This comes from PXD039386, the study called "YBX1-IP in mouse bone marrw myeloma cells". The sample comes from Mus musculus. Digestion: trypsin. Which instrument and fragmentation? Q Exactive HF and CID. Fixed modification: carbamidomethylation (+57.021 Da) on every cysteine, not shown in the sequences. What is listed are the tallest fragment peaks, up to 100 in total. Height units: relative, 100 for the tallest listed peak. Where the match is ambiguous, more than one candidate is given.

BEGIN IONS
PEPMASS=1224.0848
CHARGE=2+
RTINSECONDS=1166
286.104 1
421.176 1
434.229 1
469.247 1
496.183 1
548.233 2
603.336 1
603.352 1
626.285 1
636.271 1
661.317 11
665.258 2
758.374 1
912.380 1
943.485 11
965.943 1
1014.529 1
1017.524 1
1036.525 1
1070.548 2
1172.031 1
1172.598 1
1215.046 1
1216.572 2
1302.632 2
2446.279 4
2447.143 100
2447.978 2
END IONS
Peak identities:
mz,ion
2447.143,precursor
943.485,y9
661.317,b7
603.352,y6
758.374,b8
1172.598,y12
1014.529,y10
Candidate: ISSSSAQPCVEEASAPQDSLAQGK
Chance of being right: 0.90
Next best: -
Modifications: only the fixed ones; Error: +11.0 ppm; Explained intensity: 80%; Bond coverage: 6 of 23; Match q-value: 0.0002; Protein: Probable helicase with zinc finger domain (Helz, Q6DFV5); Neutral mass: 2446.155 Da; Order not shown by the fragments: I1-Q7, C9-E12, A13-S14, P16-D18, S19-K24